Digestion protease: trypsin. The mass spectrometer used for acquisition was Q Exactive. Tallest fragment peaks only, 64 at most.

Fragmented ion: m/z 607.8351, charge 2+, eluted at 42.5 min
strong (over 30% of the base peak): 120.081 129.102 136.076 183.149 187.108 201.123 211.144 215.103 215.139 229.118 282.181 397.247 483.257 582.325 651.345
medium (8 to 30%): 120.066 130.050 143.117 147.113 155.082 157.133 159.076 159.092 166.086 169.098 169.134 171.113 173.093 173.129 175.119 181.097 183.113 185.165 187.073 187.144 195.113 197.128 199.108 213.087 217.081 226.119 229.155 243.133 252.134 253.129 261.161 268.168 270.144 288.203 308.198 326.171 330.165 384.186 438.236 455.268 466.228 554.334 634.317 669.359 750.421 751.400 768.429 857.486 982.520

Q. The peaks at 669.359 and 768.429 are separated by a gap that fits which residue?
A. A residue mass of 99.068, that of valine (V), matches the observed gap of 99.070.

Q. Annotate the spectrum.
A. y1 +T at 120.07, b2 +VP at 197.13, b5 +TAN at 483.26, b6 +V at 582.33, b7 +S at 669.36, b8 +V at 768.43, b10 +VD at 982.52, y2-18 at 215.14, y3-18 at 330.17, b5-17 at 466.23, b7-18 at 651.35, b8-18 at 750.42, b8-17 at 751.40, a2 at 169.13, a6 at 554.33, PTA-18 internal at 252.13, PTA internal at 270.14, PTAN internal at 384.19

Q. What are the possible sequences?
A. VPTANVSVVDLT [very high]

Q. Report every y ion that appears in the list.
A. y1.